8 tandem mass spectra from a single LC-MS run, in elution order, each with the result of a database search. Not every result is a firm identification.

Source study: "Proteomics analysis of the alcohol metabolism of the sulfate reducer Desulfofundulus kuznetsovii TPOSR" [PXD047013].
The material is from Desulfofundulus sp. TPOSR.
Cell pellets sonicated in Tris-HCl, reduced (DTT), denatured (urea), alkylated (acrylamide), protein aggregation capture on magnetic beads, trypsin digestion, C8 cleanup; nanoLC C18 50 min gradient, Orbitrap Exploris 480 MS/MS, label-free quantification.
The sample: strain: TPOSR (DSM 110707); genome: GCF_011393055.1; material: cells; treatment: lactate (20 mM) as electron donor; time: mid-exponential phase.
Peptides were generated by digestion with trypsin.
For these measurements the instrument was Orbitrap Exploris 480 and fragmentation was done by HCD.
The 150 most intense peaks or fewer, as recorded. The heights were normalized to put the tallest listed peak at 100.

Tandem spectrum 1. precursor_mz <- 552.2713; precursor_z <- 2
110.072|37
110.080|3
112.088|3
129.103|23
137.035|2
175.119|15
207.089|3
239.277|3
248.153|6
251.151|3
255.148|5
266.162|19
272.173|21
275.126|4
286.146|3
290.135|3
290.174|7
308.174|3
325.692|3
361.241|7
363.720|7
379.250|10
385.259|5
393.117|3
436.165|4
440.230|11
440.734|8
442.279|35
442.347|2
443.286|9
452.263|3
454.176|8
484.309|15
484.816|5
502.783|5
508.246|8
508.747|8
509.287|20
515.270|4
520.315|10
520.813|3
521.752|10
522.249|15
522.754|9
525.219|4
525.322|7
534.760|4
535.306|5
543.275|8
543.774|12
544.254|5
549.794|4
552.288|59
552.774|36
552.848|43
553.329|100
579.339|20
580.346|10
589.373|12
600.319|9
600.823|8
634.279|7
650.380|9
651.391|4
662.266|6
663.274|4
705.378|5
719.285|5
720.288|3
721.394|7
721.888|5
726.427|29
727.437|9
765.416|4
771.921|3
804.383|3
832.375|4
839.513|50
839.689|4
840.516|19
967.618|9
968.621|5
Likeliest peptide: AH(+15.99)NDAHGLPR - 75%
Fragment ions: 110.07 imm H, 112.09 imm R-NH3, 175.12 y1, 207.09 b2-H2O, 255.15 y2-NH3, 272.17 y2, 290.17 y5^2, 308.17 internal-HGL, 325.69 y6^2, 385.26 y3, 436.17 b4-H2O, 440.23 y8^2, 440.73 y8^2 isotope, 442.28 y4, 443.29 y4 isotope, 454.18 b4, 508.25 y9-NH3^2, 508.75 y9-NH3^2 isotope, 543.28 prec-H2O^2, 579.34 y5, 580.35 y5 isotope, 650.38 y6, 662.27 b6, 663.27 b6 isotope, 719.29 b7, 720.29 b7 isotope, 765.42 y7, 804.38 a8, 832.38 b8

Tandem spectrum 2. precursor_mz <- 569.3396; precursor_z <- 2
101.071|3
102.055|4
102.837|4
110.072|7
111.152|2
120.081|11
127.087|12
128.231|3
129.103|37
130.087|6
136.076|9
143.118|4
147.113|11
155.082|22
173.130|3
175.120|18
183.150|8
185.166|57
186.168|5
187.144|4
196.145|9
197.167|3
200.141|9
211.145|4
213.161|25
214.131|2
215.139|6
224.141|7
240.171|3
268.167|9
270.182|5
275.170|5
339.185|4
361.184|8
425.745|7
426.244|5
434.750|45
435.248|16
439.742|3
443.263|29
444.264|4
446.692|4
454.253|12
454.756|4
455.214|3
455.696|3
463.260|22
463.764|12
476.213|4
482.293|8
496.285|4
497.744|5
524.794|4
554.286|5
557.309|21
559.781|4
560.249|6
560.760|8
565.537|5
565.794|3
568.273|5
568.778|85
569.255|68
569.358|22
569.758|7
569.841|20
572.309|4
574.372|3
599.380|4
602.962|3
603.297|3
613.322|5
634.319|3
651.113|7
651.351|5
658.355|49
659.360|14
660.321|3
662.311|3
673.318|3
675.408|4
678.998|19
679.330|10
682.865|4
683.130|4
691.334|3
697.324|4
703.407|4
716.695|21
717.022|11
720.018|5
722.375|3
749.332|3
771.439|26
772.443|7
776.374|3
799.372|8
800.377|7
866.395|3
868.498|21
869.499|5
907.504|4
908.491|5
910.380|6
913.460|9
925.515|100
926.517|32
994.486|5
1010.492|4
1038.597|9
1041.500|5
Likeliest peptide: VLGPLTNPAGAK - 99%
Share of listed intensity explained: 54%; From protein: Anthranilate phosphoribosyltransferase (trpD, A0A1M6HGI6)
Fragment ions: 127.09 internal-GP-CO, 129.10 y1-H2O, 130.09 y1-NH3, 147.11 y1, 155.08 internal-GP, 183.15 internal-PL-CO, 185.17 a2, 186.17 a2 isotope, 187.14 internal-LT-CO, 200.14 y2-H2O, 211.15 internal-PL, 213.16 b2, 215.14 internal-LT, 268.17 internal-LGP, 270.18 b3, 275.17 y3, 425.75 y9-H2O^2, 426.24 y9-H2O^2 isotope, 434.75 y9^2, 435.25 y9^2 isotope, 443.26 y5, 444.26 y5 isotope, 454.25 y10-H2O^2, 454.76 y10-H2O^2 isotope, 463.26 y10^2, 463.76 y10^2 isotope, 557.31 y6, 658.36 y7, 659.36 y7 isotope, 771.44 y8, 772.44 y8 isotope, 868.50 y9, 869.50 y9 isotope, 907.50 y10-H2O, 908.49 y10-NH3, 925.52 y10, 926.52 y10 isotope, 1038.60 y11

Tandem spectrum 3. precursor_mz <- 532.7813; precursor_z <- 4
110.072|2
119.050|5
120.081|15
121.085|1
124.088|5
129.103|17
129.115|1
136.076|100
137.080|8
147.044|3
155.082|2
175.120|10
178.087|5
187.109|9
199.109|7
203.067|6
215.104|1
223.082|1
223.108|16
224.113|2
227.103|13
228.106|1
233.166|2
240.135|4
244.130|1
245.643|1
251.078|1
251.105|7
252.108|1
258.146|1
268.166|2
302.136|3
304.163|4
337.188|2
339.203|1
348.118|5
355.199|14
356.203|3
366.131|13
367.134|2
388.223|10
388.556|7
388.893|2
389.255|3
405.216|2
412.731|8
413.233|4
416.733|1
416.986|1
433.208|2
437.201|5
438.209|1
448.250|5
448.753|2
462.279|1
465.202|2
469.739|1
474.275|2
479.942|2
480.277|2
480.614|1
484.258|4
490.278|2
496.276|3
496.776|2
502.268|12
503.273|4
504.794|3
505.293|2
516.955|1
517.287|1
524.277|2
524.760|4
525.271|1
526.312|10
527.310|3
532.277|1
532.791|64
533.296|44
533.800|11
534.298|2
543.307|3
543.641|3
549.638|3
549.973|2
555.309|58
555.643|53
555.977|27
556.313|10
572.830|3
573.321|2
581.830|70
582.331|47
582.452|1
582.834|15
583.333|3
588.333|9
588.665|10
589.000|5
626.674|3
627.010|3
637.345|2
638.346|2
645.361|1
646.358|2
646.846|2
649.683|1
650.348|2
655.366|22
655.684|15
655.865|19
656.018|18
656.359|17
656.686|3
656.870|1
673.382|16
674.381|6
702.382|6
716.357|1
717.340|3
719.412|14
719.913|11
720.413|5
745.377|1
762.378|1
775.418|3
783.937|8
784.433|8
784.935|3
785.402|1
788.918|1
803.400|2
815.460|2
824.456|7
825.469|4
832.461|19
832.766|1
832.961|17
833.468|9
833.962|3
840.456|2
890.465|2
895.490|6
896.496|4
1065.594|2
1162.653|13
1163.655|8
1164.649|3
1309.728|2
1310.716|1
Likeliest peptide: unknown

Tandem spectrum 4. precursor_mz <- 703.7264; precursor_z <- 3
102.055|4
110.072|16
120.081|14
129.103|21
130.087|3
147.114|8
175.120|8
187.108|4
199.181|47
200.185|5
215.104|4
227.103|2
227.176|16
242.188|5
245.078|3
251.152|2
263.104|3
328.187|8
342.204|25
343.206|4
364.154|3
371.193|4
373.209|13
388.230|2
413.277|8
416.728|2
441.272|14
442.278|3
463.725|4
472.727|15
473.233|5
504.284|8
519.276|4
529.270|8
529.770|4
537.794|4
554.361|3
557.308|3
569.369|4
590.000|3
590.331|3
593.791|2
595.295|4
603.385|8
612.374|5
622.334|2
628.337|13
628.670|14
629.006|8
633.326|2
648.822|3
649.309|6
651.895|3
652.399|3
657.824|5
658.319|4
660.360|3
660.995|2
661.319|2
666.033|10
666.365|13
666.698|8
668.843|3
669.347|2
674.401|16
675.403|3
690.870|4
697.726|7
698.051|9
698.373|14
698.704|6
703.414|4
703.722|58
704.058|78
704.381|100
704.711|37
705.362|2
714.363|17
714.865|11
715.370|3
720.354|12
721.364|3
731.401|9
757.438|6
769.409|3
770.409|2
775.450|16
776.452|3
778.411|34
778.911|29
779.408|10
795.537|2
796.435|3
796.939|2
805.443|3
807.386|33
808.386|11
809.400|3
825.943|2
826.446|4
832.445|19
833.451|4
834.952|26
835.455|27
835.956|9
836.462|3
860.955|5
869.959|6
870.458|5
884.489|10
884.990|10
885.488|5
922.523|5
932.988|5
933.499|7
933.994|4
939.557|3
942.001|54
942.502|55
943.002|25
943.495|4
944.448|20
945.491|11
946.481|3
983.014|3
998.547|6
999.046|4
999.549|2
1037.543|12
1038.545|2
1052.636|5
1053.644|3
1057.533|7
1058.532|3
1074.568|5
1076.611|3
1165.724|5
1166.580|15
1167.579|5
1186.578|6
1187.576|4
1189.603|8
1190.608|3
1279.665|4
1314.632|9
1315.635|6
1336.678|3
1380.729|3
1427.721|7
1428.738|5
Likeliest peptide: unidentified

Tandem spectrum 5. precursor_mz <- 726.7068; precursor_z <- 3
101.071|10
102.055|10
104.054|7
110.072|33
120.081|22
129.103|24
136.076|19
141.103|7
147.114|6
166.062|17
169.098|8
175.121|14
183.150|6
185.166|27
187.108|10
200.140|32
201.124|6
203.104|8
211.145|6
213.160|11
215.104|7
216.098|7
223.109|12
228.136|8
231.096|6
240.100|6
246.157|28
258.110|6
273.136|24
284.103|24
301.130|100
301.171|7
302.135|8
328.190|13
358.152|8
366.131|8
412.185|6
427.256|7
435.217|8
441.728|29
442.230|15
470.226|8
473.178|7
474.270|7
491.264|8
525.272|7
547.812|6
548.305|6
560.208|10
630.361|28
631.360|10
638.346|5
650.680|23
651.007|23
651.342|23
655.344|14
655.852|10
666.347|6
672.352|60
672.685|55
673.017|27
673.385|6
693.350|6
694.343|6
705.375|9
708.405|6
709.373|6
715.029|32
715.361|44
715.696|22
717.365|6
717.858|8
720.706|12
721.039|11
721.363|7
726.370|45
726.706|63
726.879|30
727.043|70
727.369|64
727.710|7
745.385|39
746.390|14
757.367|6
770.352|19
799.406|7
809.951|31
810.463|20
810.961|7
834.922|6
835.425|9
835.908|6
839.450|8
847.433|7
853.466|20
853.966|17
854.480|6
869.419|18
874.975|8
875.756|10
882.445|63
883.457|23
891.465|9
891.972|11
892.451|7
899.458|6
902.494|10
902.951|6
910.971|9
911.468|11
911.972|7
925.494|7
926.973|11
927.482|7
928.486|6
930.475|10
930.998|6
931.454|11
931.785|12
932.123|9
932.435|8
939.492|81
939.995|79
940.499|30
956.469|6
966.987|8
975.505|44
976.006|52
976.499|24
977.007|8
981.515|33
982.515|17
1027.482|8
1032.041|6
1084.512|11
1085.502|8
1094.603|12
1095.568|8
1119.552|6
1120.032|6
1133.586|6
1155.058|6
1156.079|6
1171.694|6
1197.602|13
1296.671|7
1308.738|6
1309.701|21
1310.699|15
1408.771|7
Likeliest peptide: none found

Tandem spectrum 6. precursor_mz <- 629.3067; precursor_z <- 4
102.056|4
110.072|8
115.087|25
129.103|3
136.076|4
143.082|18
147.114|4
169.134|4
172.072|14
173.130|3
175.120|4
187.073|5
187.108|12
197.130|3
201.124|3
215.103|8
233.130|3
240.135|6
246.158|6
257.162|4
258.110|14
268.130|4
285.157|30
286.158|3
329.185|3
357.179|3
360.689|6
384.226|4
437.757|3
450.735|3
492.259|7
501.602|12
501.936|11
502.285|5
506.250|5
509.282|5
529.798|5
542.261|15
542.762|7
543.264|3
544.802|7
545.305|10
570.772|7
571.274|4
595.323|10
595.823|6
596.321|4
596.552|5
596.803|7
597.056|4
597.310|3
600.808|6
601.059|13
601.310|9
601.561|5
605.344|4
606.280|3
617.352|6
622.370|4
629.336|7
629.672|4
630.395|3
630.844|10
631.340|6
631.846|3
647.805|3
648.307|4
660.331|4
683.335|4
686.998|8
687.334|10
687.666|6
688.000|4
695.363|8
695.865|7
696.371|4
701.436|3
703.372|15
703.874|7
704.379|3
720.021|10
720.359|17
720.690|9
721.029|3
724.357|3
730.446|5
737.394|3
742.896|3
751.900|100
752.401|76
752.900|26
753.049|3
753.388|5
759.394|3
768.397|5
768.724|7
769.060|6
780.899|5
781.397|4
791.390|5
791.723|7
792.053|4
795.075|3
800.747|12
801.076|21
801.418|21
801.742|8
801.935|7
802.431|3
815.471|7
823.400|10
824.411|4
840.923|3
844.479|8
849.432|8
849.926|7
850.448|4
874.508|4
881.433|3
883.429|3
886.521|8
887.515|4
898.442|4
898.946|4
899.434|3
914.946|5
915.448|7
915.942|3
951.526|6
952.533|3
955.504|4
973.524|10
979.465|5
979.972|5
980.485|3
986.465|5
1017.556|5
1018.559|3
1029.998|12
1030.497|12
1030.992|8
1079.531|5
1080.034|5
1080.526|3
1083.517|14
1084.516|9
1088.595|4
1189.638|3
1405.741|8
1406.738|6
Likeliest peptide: AADVVTEMHLINHPYYDGVE(+14.02)AR - 80% / AADVVTEMHLINHPYYD(+14.02)GVEAR - 5%
Positional isomers that this scan does not fully resolve.
From protein: Cob(I)alamin adenosyltransferase (SAMN02745219_00706, A0A1M6CJS3)
Fragment ions, assuming the first: 102.06 imm E, 110.07 imm H, 115.09 a2, 136.08 imm Y, 143.08 b2, 175.12 y1, 246.16 y2, 258.11 b3, 329.19 a4, 357.18 b4, 542.26 y9^2, 542.76 y9^2 isotope, 543.26 y9^2 2nd isotope, 545.31 y5, 660.33 y6, 687.00 y17^3, 687.33 y17^3 isotope, 687.67 y17^3 2nd isotope, 688.00 y17^3 3rd isotope, 720.02 y18^3, 720.36 y18^3 isotope, 720.69 y18^3 2nd isotope, 721.03 y18^3 3rd isotope, 724.36 y12^2, 753.05 y19^3, 753.39 y19^3 isotope, 780.90 y13^2, 781.40 y13^2 isotope, 791.39 y20^3, 791.72 y20^3 isotope, 792.05 y20^3 2nd isotope, 823.40 y7, 840.92 y14-NH3^2, 849.43 y14^2, 849.93 y14^2 isotope, 914.95 y15^2, 915.45 y15^2 isotope, 979.47 y16^2, 979.97 y16^2 isotope, 986.47 y8, 1030.00 y17^2, 1030.50 y17^2 isotope, 1030.99 y17^2 2nd isotope, 1079.53 y18^2, 1080.03 y18^2 isotope, 1083.52 y9, 1084.52 y9 isotope

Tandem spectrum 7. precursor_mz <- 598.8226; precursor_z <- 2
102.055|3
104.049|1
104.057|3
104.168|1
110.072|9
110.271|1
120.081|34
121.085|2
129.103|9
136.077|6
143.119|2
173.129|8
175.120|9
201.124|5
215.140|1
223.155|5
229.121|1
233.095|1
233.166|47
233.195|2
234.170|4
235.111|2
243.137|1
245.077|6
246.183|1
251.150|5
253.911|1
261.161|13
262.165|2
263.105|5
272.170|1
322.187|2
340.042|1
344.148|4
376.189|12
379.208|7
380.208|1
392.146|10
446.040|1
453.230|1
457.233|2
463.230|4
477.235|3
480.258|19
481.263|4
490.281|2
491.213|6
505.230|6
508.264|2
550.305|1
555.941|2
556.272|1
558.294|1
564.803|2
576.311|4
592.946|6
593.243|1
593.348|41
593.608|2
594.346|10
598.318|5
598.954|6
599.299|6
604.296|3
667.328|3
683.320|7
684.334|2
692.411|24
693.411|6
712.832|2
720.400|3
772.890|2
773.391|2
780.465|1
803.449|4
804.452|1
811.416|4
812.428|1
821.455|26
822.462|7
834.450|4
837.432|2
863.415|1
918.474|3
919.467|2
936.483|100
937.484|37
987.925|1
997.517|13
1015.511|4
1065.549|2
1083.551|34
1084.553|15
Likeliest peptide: IFDEVITGFR - 99%
Share of listed intensity explained: 76%; From protein: Glutamate-1-semialdehyde 2,1-aminomutase (hemL, A0A1M6L7K0)
Fragment ions: 102.06 imm E, 120.08 imm F, 121.09 imm F isotope, 175.12 y1, 201.12 internal-EV-CO, 215.14 internal-IT, 229.12 internal-EV, 233.17 a2, 234.17 a2 isotope, 235.11 internal-FD-CO, 245.08 internal-DE, 261.16 b2, 262.17 b2 isotope, 263.11 internal-FD, 322.19 y2, 344.15 internal-DEV, 376.19 b3, 379.21 y3, 380.21 y3 isotope, 392.15 internal-FDE, 457.23 internal-DEVI, 463.23 y4-NH3, 477.24 a4, 480.26 y4, 481.26 y4 isotope, 491.21 internal-FDEV, 505.23 b4, 576.31 y5-NH3, 593.35 y5, 604.30 b5, 692.41 y6, 693.41 y6 isotope, 803.45 y7-H2O, 804.45 y7-H2O isotope, 821.46 y7, 822.46 y7 isotope, 918.47 y8-H2O, 936.48 y8, 937.48 y8 isotope, 1065.55 y9-H2O, 1083.55 y9, 1084.55 y9 isotope

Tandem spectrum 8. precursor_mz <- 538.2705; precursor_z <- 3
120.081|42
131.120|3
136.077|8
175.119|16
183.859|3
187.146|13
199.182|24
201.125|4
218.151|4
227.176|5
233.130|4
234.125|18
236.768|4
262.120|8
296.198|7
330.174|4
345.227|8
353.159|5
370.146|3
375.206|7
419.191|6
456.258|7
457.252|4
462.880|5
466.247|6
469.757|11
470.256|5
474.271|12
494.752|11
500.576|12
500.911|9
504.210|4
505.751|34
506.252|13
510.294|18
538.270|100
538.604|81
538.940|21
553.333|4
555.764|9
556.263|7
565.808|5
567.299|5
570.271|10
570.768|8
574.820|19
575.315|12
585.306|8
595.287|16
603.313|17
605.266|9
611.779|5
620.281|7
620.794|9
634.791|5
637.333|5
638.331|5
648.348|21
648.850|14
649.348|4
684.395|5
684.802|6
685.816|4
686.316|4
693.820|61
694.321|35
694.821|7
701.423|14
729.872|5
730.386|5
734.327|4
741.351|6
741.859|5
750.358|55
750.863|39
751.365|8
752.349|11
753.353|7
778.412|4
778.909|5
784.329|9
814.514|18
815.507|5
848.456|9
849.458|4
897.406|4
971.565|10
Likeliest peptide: ILFELAGIDEEVAR plus a calcium ion in place of two protons (+37.947 Da), site not determined - 90%
From protein: Large ribosomal subunit protein uL16 (rplP, A0A1M6G8I8)
Fragment ions: 120.08 imm F, 175.12 y1, 199.18 a2, 227.18 b2, 345.23 y3, 456.26 y4-H2O, 462.88 y12^3, 474.27 y4, 500.58 y13^3, 500.91 y13^3 isotope, 538.27 prec^3, 538.60 prec^3 isotope, 538.94 prec^3 2nd isotope, 555.76 y10^2, 556.26 y10^2 isotope, 585.31 y5-H2O, 603.31 y5, 611.78 y11-NH3^2, 620.28 y11^2, 684.80 y12-H2O^2, 693.82 y12^2, 694.32 y12^2 isotope, 694.82 y12^2 2nd isotope, 741.35 y13-H2O^2, 741.86 y13-H2O^2 isotope, 750.36 y13^2, 750.86 y13^2 isotope, 751.37 y13^2 2nd isotope